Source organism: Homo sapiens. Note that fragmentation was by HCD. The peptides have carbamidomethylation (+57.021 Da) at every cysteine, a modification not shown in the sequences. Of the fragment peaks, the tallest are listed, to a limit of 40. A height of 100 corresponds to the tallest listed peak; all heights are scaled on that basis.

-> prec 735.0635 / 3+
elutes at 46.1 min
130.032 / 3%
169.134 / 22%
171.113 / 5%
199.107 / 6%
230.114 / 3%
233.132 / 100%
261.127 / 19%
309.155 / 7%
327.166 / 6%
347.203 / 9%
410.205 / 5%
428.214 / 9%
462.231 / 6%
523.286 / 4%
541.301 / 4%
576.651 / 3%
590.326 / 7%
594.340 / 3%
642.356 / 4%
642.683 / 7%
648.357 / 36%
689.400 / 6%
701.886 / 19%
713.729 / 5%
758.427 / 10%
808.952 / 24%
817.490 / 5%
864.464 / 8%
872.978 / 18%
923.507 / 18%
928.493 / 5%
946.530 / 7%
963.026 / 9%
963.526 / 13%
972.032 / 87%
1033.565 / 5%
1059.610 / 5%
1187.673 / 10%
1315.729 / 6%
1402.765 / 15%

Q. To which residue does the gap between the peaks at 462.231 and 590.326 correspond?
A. A residue mass of 128.095, that of lysine (K), matches the observed gap of 128.095.

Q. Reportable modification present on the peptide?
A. Yes. Modification list: oxidation on M1.

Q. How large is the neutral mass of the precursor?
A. Evaluating 3 × (m/z − 1.00728) gives 2202.169 Da.

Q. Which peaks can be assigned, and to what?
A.
y3: 347.203
y4: 462.231
y5: 590.326
y6: 689.400
y7: 817.490
y8: 946.530
y9: 1059.610
y11: 1187.673
y11²⁺: 594.340
y12: 1315.729
y13: 1402.765
y13²⁺: 701.886
y14²⁺: 758.427
y15²⁺: 808.952
y16²⁺: 872.978
y17²⁺: 923.507
y18²⁺: 972.032
y18³⁺: 648.357
b2: 261.127
y16-NH3²⁺: 864.464
y18-H2O²⁺: 963.026
y18-NH3²⁺: 963.526
b5-CH4SO: 523.286
a2: 233.132
precursor-CH4SO³⁺: 713.729
int(PT-CO): 171.113
int(PT): 199.107
int(TQ): 230.114
int(PTQ-H2O): 309.155
int(PTQ): 327.166
int(PTQT): 428.214
int(PTQTI): 541.301

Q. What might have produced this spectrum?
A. M[Oxidation]LPTQTISQGAIEKVKDATR
Match probability: 99%